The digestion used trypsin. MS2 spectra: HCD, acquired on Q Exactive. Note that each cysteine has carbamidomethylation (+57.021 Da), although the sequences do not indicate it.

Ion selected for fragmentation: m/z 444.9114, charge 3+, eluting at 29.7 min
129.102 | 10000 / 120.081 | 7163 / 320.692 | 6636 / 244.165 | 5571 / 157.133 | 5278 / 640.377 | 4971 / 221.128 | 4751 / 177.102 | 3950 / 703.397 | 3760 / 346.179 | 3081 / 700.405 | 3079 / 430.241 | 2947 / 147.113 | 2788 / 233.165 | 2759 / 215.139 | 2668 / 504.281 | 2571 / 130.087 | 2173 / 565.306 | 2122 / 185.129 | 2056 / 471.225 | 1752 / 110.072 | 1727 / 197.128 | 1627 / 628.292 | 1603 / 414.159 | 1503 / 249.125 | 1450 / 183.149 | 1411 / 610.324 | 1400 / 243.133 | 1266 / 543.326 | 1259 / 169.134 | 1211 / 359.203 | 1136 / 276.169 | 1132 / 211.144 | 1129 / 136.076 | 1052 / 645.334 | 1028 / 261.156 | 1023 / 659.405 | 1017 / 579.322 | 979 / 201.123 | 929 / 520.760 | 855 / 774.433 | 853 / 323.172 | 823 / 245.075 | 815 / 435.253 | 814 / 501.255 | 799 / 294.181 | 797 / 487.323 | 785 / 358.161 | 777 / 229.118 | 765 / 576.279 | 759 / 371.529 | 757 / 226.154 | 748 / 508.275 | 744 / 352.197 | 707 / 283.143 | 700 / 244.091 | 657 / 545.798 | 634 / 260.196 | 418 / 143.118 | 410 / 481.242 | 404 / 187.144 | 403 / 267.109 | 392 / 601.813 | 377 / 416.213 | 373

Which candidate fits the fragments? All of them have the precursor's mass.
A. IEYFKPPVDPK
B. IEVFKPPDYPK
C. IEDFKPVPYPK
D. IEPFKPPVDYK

It's C: IEDFKPVPYPK.

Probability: 0.99
Fragment ions: imm F at 120.081, y1-H2O at 129.102, y1-NH3 at 130.087, imm Y at 136.076, y1 at 147.113, a2 at 215.139, y2-H2O at 226.154, b2 at 243.133, y2 at 244.165, internal PVP at 294.181, b3 at 358.161, y4 at 504.281, y9^2 at 545.798, y10-NH3^2 at 601.813, y10^2 at 610.324, y6 at 700.405
Looks chimeric with: TFPLAPSR, charge 2, m/z 444.75; its peaks: b2 at 249.125, y3 at 359.203, y4 at 430.241, y5 at 543.326, y6 at 640.377